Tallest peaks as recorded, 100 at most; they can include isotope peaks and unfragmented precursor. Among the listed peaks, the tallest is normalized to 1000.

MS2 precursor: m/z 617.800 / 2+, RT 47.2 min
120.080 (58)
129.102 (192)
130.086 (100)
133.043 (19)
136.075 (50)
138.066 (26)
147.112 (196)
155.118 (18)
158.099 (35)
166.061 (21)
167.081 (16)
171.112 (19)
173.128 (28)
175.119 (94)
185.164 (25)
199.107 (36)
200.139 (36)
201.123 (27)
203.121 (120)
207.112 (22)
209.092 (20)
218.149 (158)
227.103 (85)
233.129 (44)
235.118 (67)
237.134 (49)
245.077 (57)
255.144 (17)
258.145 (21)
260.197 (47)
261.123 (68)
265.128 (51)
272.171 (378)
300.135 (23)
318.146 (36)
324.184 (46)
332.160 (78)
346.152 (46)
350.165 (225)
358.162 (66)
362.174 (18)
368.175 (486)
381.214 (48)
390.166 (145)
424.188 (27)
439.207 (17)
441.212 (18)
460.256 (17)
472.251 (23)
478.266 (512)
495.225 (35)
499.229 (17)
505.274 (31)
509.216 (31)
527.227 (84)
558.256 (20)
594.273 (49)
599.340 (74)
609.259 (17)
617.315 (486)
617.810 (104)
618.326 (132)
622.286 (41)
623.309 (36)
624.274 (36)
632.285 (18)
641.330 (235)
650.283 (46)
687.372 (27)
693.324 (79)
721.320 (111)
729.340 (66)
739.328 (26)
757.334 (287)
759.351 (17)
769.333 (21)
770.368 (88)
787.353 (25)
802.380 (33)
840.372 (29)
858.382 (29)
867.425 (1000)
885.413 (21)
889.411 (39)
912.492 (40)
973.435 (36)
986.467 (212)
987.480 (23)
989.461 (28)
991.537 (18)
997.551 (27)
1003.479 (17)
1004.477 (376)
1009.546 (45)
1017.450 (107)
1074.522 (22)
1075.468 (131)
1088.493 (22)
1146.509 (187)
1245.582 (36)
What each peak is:
ion	m/z
y1 +K	147.112
y2 +A	218.149
y3 +Y	381.214
y4 +P	478.266
y5 +Y	641.330
y6 +E	770.368
y7 +P	867.425
y8 +H	1004.477
b3 +MVH	368.175
b5 +PE	594.273
b6 +Y	757.334
b8 +PY	1017.450
b9 +A	1088.493
y1-H2O	129.102
y1-NH3	130.086
y2-H2O	200.139
y2-NH3	201.123
y4-H2O	460.256
y8-H2O	986.467
b3-H2O	350.165
b6-H2O	739.328
a2	203.121
a6	729.340
a8	989.461
int PE-CO	199.107
int PE-H2O	209.092
int PE	227.103
int YP-CO	233.129
int HP	235.118
int VH	237.134
int YP	261.123
int PYA	332.160
int PEY	390.166
int YPY	424.188
int YPYA	495.225
int HPEY	527.227
int PEYPY	650.283
int PEYPYA	721.320
imm. Y	136.075
Top hit: MVHPEYPYAK
ID confidence: very high
Could also be: none
PTMs: none
Formula: C58H83N13O15S
Calculated mass: 1233.5852 Da
Matched intensity: 64%
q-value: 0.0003
Observed mass: 1233.585 Da
Specificity: one end was not made by the enzyme
Residues whose order the peaks leave open: M1-V2

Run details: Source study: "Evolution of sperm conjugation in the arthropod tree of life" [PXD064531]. Sample conditions: organism: Cuerna striata; material: spermatostyles (pooled from several males); extract: SDS-PAGE gel slice, in-gel tryptic digest; fraction: gel slice 4. The sample was digested using trypsin. The measurements were made on Orbitrap Fusion Lumos.